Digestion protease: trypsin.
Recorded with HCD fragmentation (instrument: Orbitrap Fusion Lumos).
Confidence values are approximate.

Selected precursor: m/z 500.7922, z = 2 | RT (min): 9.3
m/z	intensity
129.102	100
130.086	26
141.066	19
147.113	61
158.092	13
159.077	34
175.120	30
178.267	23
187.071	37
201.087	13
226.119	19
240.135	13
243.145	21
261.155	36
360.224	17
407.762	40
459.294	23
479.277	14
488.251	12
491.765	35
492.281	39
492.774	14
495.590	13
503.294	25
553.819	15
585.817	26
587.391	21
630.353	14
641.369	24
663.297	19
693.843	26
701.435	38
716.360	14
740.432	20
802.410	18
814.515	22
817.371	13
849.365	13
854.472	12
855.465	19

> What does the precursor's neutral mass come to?
Neutral mass = 2 × (m/z − 1.00728) = 999.570 Da.

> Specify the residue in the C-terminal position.
Lysine, symbol K.

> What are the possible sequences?
GEINKVVNK (prob. 0.99)

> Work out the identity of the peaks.
y1-H2O+ = 129.102, y1-NH3+ = 130.086, y1+ = 147.113, a2+ = 159.077, b2+ = 187.071, y2-H2O+ = 243.145, y2+ = 261.155, y3+ = 360.224, y7++ = 407.762, y4+ = 459.294, precursor-NH3++ = 492.281, y5+ = 587.391, y6+ = 701.435, b7+ = 740.432, y7+ = 814.515, b8+ = 854.472

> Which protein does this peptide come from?
RuvB-like 1 (Ruvbl1, P60122), residues 277 to 285.

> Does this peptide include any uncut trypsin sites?
The sequence shows 1: after K5.

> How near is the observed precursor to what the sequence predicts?
Taking 500.7929 as the calculated m/z, the error equals -1.4 ppm.